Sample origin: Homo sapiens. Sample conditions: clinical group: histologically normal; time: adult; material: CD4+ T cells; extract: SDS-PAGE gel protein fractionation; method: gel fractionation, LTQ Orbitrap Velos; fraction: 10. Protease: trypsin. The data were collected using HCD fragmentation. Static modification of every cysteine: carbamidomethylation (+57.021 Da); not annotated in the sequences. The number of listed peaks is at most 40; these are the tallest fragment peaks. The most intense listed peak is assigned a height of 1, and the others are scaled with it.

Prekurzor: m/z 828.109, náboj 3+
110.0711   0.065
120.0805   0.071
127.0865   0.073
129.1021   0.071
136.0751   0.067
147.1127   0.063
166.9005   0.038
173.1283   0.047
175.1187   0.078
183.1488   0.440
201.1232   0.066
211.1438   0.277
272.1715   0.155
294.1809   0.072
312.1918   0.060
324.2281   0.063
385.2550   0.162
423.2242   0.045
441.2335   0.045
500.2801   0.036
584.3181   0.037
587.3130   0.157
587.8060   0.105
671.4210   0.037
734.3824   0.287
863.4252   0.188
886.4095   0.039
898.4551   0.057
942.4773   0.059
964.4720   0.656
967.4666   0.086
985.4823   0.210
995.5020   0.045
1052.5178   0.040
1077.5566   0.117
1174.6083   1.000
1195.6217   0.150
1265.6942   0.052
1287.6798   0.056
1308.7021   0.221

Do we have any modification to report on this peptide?
Yes, the peptide is modified: carbamylation on the N-terminus.

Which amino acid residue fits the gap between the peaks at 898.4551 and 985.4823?
Peak-to-peak difference 87.0272; matches serine (S), residue mass 87.0320.

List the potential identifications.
{"(+43.01)-VTGNFKHASPILPITEFSDIPR": "95%"}

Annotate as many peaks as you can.
175.1187 (y1) | 272.1715 (y2) | 385.2550 (y3) | 500.2801 (y4) | 587.3130 (y5) | 734.3824 (y6) | 863.4252 (y7) | 964.4720 (y8) | 1077.5566 (y9) | 1174.6083 (y10) | 587.8060 (y10²⁺) | 898.4551 (b8) | 985.4823 (b9) | 1195.6217 (b11) | 1308.7021 (b12) | 967.4666 (b9-H2O) | 183.1488 (int PI-CO) | 211.1438 (int PI) | 294.1809 (int PIT-H2O) | 312.1918 (int PIT) | 324.2281 (int PIL) | 441.2335 (int PITE) | 110.0711 (Imm-H) | 120.0805 (Imm-F)

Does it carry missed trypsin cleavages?
1 found, after K6.